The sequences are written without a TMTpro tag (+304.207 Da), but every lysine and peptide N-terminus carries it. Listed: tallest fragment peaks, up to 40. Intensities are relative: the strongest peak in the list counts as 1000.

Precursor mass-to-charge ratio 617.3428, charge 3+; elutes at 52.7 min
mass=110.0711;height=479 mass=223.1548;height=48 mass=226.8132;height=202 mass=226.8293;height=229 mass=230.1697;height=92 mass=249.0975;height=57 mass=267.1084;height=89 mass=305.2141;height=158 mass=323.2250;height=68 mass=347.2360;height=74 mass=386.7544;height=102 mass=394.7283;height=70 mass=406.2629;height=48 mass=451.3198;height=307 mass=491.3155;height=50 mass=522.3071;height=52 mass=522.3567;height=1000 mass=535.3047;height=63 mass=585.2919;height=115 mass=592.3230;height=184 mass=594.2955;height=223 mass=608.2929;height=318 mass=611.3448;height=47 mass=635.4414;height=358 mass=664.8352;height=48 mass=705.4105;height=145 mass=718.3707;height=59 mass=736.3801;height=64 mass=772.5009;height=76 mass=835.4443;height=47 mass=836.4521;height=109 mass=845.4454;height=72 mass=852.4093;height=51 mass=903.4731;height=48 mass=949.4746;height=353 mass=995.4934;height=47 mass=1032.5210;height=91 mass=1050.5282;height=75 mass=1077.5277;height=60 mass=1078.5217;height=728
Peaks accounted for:
ion	m/z
imm H	110.0711
int EH-H2O	249.0975
int EH	267.1084
whole tag	305.2141
y4^2	386.7544
b1	406.2629
y1	451.3198
y2	522.3567
b2	535.3047
b3	592.3230
b8^2	608.2929
p-H2O^3	611.3448
y3	635.4414
b9^2	664.8352
b4	705.4105
y4	772.5009
b6	949.4746
a7	1050.5282
b7	1078.5217
Peptide call: TEGLT(+27.99)DEHIAK
Assignment confidence: 85%
Modifications: formylation on T5; Chemical formula: C68[13C]14H134N16[15N]4O27; Calculated mass: 1849.0078 Da; Bonds covered: 9 of 10; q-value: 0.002; Protein: Small ribosomal subunit protein uS13 (rpsM, Q6MJ33); Location: 45-55; Taxon: Bdellovibrio bacteriovorus

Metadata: Digestion of the proteins employed trypsin. The instrument was Orbitrap Fusion Lumos.